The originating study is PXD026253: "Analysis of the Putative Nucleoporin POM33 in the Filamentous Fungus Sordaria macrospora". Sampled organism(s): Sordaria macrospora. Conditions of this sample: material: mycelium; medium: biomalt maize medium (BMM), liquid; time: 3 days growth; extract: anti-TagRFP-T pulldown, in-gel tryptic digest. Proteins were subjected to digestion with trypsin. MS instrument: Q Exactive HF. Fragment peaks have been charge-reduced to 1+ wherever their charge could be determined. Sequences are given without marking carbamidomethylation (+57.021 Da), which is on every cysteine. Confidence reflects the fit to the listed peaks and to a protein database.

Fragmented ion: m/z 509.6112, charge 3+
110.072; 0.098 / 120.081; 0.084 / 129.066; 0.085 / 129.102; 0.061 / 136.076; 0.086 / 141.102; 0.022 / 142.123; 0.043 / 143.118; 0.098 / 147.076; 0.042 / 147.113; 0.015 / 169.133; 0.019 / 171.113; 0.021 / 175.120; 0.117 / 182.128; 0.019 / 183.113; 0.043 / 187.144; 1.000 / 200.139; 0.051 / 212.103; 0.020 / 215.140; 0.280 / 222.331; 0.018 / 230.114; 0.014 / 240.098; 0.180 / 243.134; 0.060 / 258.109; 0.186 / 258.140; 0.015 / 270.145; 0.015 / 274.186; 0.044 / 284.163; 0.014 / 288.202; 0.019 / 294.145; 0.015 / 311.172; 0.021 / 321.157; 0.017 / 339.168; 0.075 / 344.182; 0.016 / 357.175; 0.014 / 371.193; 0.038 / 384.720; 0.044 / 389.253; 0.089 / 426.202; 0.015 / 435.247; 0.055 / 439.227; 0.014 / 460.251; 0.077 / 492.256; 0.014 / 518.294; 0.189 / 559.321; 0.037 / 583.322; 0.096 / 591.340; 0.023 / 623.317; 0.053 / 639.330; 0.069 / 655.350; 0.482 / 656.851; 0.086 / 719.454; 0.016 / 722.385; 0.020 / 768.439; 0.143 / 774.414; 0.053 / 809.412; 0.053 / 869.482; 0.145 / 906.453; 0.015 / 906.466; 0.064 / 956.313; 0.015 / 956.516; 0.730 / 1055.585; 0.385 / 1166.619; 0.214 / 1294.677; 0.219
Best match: TLEQVSTLHETIR (confident, 99%)
Modified residues: none | Chemical formula: C65H111N19O23 | Theoretical neutral mass: 1525.8100 Da | Precursor error: +1.1 ppm | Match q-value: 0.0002 | Species: Sordaria macrospora
Assigned peaks: 110.072: immonium H; 175.120: y1; 187.144: a2; 215.140: b2; 230.114: EQ-CO internal; 240.098: EQ-H2O internal; 243.134: LE internal; 258.109: EQ internal; 288.202: y2; 339.168: EQV-H2O internal; 344.182: b3; 357.175: EQV internal; 371.193: LEQ internal; 384.720: y6^2; 389.253: y3; 435.247: y7^2; 439.227: STLH internal; 518.294: y4; 583.322: y10-H2O^2; 655.350: y5; 656.851: y11^2; 768.439: y6; 869.482: y7; 956.516: y8; 1055.585: y9; 1166.619: y10-NH3; 1294.677: y11-H2O